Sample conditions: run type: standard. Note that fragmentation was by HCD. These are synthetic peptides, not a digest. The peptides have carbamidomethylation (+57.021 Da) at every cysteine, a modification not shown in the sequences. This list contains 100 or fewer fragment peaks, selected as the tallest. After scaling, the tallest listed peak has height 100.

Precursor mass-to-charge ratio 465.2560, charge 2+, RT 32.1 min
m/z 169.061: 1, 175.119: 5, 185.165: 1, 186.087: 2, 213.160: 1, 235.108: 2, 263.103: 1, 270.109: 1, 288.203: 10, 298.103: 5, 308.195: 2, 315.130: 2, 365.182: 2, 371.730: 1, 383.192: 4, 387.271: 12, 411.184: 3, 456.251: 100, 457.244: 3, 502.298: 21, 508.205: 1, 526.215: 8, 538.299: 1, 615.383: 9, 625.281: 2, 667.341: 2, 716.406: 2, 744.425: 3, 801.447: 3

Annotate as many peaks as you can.
y1 = 175.12, y2 = 288.20, y3 = 387.27, y4 = 502.30, y5 = 615.38, y5^2 = 308.20, y6 = 744.43, y7 = 801.45, b2 = 186.09, b3 = 315.13, b2-NH3 = 169.06, b3-NH3 = 298.10, b4-NH3 = 411.18, b5-NH3 = 526.22, b6-NH3 = 625.28, precursor-H2O^2 = 456.25, internal VL-CO = 185.17, internal VL = 213.16

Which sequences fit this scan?
QGELDVLR
Estimated confidence: 0.99

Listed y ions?
y1, y2, y3, y4, y5, y6 and y7.

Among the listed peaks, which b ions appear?
b2 and b3.

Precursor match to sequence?
Calculated m/z 465.2562 implies an error of -0.4 ppm.